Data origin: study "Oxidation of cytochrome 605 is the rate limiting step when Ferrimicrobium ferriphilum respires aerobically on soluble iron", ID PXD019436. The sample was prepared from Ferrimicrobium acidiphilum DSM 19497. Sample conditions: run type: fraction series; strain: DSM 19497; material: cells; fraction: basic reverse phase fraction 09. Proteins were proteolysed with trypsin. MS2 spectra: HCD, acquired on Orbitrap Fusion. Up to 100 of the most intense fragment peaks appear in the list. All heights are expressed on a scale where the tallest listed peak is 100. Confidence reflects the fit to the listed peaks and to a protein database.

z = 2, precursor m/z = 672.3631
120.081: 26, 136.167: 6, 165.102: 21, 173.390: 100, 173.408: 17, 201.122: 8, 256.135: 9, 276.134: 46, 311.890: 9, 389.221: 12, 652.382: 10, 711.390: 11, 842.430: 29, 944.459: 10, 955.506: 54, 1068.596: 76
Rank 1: FQILMYRPLY (confidence 90%)
Chemical formula: C66H98N14O14S | Monoisotopic mass: 1342.7108 Da | Precursor mass error: +0.7 ppm | Intensity explained: 57% | Measured neutral mass: 1342.712 Da | Cleavage: one end was not made by the enzyme | Stretches of unproven order: F1-Q2, Y6-Y10
Marked peaks:
120.081	imm. F
276.134	b2
389.221	b3
711.390	y5
842.430	y6
955.506	y7
1068.596	y8